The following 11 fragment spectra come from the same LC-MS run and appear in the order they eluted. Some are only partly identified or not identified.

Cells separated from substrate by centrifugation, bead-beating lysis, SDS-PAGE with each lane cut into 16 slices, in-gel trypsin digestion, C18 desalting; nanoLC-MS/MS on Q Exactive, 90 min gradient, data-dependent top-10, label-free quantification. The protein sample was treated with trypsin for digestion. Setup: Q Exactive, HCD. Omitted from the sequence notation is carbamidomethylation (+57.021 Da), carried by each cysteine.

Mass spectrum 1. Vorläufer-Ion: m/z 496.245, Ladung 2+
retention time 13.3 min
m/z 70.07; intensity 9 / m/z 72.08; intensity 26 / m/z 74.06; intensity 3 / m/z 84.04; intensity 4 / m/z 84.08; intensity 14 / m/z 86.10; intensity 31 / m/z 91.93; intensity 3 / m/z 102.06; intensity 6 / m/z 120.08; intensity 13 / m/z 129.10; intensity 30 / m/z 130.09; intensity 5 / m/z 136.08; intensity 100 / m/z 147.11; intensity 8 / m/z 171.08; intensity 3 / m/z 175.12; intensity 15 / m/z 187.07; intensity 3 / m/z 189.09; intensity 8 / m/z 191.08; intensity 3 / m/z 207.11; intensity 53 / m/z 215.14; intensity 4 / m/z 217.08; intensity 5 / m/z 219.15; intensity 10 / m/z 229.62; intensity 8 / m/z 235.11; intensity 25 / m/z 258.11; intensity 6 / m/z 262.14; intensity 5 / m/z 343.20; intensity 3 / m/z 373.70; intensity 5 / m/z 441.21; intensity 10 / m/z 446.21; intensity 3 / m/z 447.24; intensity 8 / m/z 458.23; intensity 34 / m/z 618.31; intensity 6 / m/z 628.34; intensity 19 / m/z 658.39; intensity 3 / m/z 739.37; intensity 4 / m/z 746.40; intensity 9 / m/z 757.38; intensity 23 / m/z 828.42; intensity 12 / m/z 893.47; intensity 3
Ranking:
1. YAEGLPGER, fairly confident
Explained intensity: 67%
Backbone bonds with an ion: 5 of 8
Labelled peaks: Imm-P at 70.07 | Imm-E-H2O at 84.04 | Imm-L/I at 86.10 | Imm-E at 102.06 | Imm-Y at 136.08 | y1 at 175.12 | int. EG at 187.07 | a2 at 207.11 | y4++ at 229.62 | b2 at 235.11 | int. AEG at 258.11 | y4-NH3 at 441.21 | y4 at 458.23 | y6 at 628.34 | y7-H2O at 739.37 | y7 at 757.38 | y8 at 828.42

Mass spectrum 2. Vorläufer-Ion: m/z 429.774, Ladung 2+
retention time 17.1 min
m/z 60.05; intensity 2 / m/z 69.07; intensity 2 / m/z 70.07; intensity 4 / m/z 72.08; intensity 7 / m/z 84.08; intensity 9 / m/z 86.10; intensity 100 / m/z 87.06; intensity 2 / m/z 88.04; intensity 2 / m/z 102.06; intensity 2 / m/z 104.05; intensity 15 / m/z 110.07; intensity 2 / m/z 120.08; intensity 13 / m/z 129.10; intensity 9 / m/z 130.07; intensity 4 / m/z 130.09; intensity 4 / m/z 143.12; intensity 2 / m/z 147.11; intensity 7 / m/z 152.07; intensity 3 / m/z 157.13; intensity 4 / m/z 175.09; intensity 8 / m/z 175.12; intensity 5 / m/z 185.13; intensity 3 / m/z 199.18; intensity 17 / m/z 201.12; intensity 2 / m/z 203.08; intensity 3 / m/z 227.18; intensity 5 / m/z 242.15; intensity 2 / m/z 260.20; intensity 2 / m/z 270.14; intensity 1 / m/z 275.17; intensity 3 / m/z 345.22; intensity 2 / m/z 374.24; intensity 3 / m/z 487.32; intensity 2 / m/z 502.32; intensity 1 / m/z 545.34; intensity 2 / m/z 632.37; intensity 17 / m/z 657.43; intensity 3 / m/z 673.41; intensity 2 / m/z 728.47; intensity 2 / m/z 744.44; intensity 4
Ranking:
1. ILSSIVAR, tentative
Labelled peaks: Imm-S at 60.05 | Imm-V at 72.08 | Imm-L/I at 86.10 | y1 at 175.12 | a2 at 199.18 | int. LS at 201.12 | b2 at 227.18 | y3 at 345.22 | y5 at 545.34 | y6 at 632.37

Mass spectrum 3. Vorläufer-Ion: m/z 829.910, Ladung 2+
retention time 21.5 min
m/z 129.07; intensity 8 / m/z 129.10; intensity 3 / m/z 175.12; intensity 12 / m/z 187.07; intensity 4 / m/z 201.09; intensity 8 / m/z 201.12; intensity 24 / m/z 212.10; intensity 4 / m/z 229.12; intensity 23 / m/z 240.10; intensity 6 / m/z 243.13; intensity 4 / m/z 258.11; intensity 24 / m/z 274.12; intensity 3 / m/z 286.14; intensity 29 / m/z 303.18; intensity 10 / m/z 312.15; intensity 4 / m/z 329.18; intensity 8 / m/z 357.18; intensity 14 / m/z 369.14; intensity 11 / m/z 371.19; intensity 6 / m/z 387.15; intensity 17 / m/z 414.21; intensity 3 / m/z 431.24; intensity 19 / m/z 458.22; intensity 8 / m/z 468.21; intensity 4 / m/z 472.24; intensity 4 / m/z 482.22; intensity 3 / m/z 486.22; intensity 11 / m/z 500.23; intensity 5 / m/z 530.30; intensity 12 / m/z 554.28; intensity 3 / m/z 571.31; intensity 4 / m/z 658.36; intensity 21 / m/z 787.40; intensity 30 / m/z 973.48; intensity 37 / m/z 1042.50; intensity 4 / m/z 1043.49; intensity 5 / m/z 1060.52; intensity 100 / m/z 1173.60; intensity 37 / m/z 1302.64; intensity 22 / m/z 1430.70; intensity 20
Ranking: none found

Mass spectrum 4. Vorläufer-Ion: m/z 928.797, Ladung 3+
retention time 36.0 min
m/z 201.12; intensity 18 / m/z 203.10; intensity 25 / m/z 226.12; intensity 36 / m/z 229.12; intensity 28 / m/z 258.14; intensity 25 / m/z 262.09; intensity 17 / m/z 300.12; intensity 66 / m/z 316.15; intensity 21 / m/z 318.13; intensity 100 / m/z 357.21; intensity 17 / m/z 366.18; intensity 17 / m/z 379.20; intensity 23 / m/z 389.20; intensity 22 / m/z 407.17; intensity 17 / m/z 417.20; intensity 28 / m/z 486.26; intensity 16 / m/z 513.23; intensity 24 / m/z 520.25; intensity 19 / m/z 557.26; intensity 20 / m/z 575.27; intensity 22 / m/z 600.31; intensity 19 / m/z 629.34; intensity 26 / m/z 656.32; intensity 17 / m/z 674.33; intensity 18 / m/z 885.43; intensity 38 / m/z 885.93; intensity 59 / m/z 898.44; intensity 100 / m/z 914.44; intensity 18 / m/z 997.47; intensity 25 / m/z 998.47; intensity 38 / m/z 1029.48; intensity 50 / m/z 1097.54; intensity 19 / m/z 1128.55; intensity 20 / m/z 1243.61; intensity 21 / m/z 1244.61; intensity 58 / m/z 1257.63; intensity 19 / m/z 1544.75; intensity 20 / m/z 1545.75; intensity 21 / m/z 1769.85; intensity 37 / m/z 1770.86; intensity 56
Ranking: none found
A peptide near this m/z would explain some peaks: TTDVTGVVELPQGTEMVMPGDHITMK (3+, m/z 929.45): b2 at 203.10 | b3 at 318.13 | y3 at 379.20 | b4 at 417.20 | b6 at 575.27 | y5 at 629.34 | b7 at 674.33 | y8 at 898.44 | y9 at 1029.48 | y10 at 1128.55

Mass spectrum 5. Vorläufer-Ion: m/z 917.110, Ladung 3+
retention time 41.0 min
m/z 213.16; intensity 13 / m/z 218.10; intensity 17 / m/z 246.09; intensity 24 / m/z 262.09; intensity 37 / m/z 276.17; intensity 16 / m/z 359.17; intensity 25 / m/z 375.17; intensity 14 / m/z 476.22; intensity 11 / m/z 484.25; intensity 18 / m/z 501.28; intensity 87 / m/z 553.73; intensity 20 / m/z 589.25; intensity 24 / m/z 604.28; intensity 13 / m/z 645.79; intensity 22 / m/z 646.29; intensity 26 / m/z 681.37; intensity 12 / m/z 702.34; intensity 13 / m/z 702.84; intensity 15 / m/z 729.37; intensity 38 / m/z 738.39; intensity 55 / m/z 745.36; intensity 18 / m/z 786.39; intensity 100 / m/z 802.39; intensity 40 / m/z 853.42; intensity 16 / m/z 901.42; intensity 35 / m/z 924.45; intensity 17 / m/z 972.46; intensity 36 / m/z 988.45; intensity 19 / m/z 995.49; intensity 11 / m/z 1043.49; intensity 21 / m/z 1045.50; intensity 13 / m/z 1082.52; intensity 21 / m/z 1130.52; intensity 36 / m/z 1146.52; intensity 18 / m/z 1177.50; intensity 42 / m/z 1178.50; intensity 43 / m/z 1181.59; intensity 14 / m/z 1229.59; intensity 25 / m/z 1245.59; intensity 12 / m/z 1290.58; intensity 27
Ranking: no reliable match

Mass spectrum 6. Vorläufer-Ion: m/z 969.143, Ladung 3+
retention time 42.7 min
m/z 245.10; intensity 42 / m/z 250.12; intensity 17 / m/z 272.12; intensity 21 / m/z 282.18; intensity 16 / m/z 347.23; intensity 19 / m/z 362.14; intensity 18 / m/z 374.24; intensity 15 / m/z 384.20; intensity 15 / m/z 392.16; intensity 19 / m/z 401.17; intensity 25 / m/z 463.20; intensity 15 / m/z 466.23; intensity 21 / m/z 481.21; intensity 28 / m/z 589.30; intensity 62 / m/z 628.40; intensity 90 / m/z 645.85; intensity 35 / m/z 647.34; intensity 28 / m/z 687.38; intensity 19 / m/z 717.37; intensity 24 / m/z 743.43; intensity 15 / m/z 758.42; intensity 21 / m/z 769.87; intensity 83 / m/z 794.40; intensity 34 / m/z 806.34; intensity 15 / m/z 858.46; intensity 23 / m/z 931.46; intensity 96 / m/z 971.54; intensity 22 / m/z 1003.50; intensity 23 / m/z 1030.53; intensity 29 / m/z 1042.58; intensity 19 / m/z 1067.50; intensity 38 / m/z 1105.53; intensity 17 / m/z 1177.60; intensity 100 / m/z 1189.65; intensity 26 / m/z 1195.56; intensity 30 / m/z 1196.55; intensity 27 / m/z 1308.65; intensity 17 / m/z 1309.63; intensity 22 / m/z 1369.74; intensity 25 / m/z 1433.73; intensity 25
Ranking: no peptide assigned

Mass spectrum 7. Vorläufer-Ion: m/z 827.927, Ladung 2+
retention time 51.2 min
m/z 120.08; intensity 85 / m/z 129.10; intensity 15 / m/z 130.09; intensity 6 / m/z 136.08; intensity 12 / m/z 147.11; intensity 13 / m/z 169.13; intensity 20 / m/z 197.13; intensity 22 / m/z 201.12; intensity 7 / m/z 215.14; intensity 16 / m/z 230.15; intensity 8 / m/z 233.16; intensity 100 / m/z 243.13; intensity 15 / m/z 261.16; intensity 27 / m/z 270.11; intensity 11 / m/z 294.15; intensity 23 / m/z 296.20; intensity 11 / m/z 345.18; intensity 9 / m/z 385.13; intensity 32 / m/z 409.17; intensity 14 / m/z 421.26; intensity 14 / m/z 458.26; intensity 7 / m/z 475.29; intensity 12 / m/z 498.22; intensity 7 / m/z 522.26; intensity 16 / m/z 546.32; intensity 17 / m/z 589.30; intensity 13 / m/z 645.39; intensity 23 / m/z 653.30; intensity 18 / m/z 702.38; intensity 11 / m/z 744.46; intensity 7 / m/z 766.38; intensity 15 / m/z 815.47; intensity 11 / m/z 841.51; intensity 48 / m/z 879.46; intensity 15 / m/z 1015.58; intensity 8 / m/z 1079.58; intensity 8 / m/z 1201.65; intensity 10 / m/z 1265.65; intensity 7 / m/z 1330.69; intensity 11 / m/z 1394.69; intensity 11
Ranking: no confident match

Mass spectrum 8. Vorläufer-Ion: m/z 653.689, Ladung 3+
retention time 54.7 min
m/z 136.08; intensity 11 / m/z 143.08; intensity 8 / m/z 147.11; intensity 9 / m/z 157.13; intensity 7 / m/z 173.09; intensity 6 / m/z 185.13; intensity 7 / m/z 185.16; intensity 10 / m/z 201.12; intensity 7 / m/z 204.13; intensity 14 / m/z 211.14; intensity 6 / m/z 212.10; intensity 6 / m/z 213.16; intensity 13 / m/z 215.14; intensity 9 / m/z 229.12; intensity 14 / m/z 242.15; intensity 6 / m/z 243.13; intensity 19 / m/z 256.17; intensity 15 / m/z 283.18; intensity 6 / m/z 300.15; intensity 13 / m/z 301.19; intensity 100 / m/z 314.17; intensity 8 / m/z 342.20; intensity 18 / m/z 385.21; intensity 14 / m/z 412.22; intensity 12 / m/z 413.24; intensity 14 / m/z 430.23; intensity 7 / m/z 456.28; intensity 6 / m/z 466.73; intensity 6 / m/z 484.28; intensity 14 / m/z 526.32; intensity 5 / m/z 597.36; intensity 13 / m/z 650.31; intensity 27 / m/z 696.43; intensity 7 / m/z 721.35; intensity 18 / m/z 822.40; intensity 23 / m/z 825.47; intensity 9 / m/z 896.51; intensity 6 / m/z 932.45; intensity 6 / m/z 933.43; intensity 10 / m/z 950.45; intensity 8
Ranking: no reliable match

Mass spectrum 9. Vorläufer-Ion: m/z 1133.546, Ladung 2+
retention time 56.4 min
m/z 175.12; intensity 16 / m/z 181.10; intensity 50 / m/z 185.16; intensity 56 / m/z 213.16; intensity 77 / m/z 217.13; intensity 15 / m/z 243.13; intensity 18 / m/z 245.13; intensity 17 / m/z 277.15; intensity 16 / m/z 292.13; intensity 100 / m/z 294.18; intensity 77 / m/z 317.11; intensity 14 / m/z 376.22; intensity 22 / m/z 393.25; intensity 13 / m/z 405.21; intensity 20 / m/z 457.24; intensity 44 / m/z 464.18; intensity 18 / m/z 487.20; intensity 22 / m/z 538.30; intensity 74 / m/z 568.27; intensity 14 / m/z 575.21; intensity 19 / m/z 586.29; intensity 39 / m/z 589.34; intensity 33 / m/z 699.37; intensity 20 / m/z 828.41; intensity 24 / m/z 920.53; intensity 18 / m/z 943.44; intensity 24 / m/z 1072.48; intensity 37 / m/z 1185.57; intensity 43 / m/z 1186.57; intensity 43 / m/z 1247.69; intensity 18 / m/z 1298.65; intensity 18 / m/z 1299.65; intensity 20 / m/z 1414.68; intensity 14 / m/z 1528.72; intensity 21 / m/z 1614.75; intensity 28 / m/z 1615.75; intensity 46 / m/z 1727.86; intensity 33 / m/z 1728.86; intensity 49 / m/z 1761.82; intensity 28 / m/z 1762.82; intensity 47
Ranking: unidentified

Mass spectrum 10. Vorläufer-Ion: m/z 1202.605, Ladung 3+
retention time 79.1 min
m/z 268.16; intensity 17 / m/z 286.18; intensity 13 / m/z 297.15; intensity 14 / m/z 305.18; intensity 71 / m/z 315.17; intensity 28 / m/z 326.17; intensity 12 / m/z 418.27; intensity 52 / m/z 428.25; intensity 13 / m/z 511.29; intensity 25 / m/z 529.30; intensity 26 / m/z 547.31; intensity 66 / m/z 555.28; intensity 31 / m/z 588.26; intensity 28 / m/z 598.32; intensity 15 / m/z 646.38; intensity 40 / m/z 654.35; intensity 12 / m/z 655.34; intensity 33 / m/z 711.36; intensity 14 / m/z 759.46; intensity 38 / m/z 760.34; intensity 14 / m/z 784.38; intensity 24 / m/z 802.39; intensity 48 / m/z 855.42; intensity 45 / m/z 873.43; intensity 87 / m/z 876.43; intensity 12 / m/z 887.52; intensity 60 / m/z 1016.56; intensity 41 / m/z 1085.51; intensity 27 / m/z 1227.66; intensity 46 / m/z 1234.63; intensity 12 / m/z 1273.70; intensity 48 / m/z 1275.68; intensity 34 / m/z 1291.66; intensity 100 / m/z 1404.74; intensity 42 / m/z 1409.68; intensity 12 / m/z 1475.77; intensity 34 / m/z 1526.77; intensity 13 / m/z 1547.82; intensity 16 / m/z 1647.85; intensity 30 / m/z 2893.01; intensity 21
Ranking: none found

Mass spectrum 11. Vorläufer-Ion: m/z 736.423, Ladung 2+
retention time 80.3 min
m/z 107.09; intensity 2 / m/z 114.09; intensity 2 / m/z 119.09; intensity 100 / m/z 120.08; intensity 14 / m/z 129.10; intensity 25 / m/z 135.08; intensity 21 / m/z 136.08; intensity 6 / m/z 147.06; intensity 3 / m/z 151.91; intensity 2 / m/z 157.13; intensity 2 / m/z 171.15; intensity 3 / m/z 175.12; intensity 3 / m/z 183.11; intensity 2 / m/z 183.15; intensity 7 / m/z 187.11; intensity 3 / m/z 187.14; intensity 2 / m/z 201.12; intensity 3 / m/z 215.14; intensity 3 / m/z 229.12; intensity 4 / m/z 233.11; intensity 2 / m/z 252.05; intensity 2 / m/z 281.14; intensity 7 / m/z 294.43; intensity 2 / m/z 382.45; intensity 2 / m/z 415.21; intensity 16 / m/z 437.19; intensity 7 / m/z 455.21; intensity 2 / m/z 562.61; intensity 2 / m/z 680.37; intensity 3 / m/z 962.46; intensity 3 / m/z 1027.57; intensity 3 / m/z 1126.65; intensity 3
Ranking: not identified